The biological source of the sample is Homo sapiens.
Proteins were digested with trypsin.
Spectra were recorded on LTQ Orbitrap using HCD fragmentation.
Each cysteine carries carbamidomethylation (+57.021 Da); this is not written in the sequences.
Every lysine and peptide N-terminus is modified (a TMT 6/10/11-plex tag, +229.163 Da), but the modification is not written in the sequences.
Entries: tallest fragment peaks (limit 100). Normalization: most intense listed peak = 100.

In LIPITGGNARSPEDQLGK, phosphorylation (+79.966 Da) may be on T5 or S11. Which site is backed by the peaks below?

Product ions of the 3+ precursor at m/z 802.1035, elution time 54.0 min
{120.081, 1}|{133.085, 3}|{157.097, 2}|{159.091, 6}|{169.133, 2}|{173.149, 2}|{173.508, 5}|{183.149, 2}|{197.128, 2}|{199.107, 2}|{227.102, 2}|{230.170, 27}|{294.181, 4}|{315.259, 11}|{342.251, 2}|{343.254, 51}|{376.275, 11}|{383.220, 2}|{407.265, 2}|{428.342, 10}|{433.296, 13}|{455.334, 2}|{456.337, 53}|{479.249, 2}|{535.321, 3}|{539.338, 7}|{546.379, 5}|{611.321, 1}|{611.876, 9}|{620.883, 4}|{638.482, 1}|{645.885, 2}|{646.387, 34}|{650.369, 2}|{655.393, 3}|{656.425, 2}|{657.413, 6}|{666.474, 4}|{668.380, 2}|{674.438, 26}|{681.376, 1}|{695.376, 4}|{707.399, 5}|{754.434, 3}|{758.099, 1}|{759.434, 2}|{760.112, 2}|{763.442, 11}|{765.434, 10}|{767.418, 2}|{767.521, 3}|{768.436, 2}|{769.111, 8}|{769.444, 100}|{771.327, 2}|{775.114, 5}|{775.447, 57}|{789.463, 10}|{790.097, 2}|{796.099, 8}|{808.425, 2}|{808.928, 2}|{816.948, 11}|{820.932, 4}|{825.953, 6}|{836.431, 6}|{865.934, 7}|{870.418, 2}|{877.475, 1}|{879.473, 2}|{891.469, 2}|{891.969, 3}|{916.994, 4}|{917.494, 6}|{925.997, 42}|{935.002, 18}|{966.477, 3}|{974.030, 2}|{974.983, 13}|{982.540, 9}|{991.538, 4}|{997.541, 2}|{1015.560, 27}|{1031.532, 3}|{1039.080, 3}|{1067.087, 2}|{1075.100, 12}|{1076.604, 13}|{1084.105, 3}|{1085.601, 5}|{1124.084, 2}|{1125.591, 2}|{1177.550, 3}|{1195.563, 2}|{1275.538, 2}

The modification lies on S11, hence LIPITGGNARS(ph)PEDQLGK. Agreement with b10++ at 611.876 and b5 at 767.521 is found for S11 but not for T5.

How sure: near certain, 99%
What each peak is: internal PE-CO at 199.107, internal PE at 227.102, cleaved tag at 230.170, a1 at 315.259, b1 at 343.254, y1 at 376.275, a2 at 428.342, y2 at 433.296, b2 at 456.337, y3 at 546.379, b10++ at 611.876, a4 at 638.482, b11-H3PO4++ at 646.387, y4-H2O at 656.425, y4-NH3 at 657.413, b4 at 666.474, y4 at 674.438, b11++ at 695.376, b13-H3PO4++ at 759.434, b5 at 767.521, parent-H3PO4+++ at 769.444, y5 at 789.463, parent-H2O+++ at 796.099, b13++ at 808.425, b13++ iso1 at 808.928, b14-H3PO4++ at 816.948, y14-H3PO4++ at 820.932, b14++ at 865.934, y15-H3PO4++ at 877.475, y16-H3PO4++ at 925.997, y16-NH3++ at 966.477, y16++ at 974.983, y17-H3PO4++ at 982.540, y7-H2O at 997.541, y7 at 1015.560, y17++ at 1031.532